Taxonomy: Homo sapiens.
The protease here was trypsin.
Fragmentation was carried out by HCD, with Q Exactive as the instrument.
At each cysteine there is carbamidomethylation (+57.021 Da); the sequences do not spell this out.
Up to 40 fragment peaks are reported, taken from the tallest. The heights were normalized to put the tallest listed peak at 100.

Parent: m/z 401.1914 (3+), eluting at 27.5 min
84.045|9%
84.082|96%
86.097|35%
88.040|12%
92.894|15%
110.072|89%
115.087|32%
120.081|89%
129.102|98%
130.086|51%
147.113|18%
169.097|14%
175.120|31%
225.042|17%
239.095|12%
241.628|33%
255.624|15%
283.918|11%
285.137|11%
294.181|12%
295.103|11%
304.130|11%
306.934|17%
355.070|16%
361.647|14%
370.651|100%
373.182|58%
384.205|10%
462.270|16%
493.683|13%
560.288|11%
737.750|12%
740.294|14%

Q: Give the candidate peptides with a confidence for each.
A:
  RTDHDDPAFK, 99%

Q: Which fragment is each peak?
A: 84.082 (imm. K-NH3); 88.040 (imm. D); 110.072 (imm. H); 120.081 (imm. F); 129.102 (y1-H2O); 130.086 (y1-NH3); 147.113 (y1); 169.097 (internal PA); 255.624 (b4 2+); 294.181 (y2); 304.130 (b5-H2O 2+); 361.647 (b6-H2O 2+); 370.651 (b6 2+); 373.182 (b3); 462.270 (y4); 740.294 (b6)